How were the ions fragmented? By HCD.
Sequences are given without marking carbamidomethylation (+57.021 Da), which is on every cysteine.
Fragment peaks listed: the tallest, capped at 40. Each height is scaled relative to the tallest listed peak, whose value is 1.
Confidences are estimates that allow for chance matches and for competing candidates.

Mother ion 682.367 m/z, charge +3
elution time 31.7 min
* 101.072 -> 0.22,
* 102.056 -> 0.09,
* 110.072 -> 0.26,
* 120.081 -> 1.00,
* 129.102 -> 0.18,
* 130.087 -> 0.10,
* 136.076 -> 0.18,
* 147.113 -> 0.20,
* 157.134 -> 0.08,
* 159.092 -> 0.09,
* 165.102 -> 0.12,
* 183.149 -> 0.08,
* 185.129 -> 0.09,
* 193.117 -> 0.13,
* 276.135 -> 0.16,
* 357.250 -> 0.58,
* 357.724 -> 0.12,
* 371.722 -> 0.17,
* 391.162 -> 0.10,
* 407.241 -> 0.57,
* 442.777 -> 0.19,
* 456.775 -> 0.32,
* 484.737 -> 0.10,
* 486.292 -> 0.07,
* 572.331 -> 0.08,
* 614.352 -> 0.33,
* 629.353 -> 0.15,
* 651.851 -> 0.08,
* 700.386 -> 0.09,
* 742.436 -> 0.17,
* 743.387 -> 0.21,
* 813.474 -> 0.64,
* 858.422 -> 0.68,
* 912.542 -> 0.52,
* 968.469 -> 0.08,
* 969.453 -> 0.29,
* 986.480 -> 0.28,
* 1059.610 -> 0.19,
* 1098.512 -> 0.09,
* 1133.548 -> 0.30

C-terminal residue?
Lysine (K).

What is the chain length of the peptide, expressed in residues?
Residues: 19.

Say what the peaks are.
101.07 imm(Q) | 102.06 imm(E) | 110.07 imm(H) | 120.08 imm(F) | 129.10 y1-18 | 130.09 y1-17 | 147.11 y1 | 157.13 a2 | 185.13 b2 | 276.14 int. FQ | 357.25 y3 | 371.72 b7^2 | 391.16 int. FQD | 407.24 b8^2 | 456.78 b9^2 | 484.74 y9-18^2 | 486.29 y4 | 572.33 b5 | 614.35 y6 | 629.35 b6 | 651.85 b12^2 | 742.44 b7 | 743.39 y7 | 813.47 b8 | 858.42 y8 | 912.54 b9 | 968.47 y9-18 | 969.45 y9-17 | 986.48 y9 | 1059.61 b10 | 1133.55 y10

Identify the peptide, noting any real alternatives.
IALHHGLAVFQDEGAEPLK
Probability: 0.99

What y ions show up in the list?
y1, y3, y4, y6, y7, y8, y9 and y10.